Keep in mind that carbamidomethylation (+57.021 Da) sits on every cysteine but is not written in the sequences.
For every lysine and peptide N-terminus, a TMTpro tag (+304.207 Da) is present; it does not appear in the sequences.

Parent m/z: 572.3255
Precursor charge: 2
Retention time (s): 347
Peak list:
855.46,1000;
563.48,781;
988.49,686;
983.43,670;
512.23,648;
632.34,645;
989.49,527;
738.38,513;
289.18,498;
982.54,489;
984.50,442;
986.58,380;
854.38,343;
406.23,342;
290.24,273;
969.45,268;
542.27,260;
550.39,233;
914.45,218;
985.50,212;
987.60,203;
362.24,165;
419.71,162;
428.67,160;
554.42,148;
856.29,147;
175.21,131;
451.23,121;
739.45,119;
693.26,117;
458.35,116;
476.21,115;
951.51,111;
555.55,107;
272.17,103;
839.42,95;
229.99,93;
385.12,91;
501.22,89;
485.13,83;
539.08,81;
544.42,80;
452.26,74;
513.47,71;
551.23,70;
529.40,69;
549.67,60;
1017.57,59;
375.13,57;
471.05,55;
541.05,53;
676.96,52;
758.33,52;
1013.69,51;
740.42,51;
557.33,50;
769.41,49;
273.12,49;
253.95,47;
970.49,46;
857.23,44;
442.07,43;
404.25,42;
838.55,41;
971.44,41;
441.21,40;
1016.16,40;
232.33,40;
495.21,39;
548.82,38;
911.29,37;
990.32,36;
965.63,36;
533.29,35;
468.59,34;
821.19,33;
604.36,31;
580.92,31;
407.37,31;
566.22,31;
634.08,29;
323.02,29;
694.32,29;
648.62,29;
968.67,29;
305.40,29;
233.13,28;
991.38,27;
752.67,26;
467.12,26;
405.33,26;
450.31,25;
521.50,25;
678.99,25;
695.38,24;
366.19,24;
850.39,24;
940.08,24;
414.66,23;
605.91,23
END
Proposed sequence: TPEHSIR, probability 0.85; alternatively anything else, probability 0.15
Chemical formula: C43[13C]7H83N13[15N]2O15 | Calculated mass: 1142.6369 Da | Mass error: -0.4 ppm | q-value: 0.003 | Taxon: Mus musculus | Order not shown by the fragments: P2-E3
Fragment ions: y1 (175.21), y3 (375.13), b1 (406.23), b1 isotope (407.37), b5^2 (428.67), y4-NH3 (495.21), y4 (512.23), p-H2O^2 (563.48), a3 (604.36), b3 (632.34), y6 (738.38), y6 isotope (739.45), b4 (769.41), b6-H2O (951.51), b6 (969.45), b6 isotope (970.49)

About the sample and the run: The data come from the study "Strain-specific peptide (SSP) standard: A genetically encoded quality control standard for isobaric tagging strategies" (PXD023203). Species of origin: Mus musculus. Conditions of this sample: material: liver; mixed channels: liver from 8 mouse strains (129S1/SvImJ, A/J, C57BL/6J, CAST/EiJ, NOD/ShiLtJ, NZO/HlLtJ, PWK/PhJ, WSB/EiJ). For digestion, trypsin was used. Acquisition details: instrument Orbitrap Eclipse, fragmentation CID. The fragment scans are low resolution (about ±0.5 m/z).